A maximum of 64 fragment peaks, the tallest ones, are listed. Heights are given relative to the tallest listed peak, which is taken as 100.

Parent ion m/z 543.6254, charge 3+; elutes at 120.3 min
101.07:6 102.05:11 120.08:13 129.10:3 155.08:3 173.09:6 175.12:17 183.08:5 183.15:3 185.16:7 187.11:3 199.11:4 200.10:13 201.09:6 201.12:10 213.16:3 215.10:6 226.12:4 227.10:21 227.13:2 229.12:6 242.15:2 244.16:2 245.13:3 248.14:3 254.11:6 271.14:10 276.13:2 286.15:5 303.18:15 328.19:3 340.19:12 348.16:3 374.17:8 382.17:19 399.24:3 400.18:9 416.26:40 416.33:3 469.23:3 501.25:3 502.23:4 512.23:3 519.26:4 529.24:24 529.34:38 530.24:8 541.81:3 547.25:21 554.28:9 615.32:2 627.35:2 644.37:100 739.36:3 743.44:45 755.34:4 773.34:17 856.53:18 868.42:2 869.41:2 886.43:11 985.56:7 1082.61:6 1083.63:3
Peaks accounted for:
- y_5, 644.37
- y_6, 743.44
- y_3, 416.26
- y_4, 529.34
- b_5-H2O, 529.24
- internal PE, 227.10
- b_5, 547.25
- b_4-H2O, 382.17
- y_7, 856.53
- b_7, 773.34
- y_1, 175.12
- y_2, 303.18
- internal AQ, 200.10
- immonium F, 120.08
- internal PEL, 340.19
- a_1, 102.05
- b_8, 886.43
- internal DI-CO, 201.12
- internal AAQ, 271.14
- b_4, 400.18
- internal PELVD, 554.28
- internal FPE, 374.17
- internal LV-CO, 185.16
- y_8, 985.56
- y_9, 1082.61
- internal VD, 215.10
- b_2, 201.09
- immonium Q, 101.07
- b_3-H2O, 254.11
- a_2, 173.09
- internal DI, 229.12
- b_2-H2O, 183.08
- y_2-NH3, 286.15
- internal PE-CO, 199.11
- a_5, 519.26
- internal QFPE, 502.23
- b_7-H2O, 755.34
- internal LVD, 328.19
- y_3-NH3, 399.24
- internal LV, 213.16
- internal VD-CO, 187.11
- y_9++, 541.81
- internal QF-CO, 248.14
- internal FP, 245.13
- internal LQ, 242.15
- b_8-H2O, 868.42
- b_8-NH3, 869.41
- internal QF, 276.13
Peptide matches:
#1 EAAQFPELVDILQR (0.99)
Molecular formula: C73H117N19O23; Intensity explained: 92%; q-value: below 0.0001; Neutral mass: 1627.854 Da

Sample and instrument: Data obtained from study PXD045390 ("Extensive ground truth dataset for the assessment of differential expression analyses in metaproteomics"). Peptides were generated by digestion with trypsin. Fragment spectra were generated by HCD and measured on Orbitrap Exploris 480.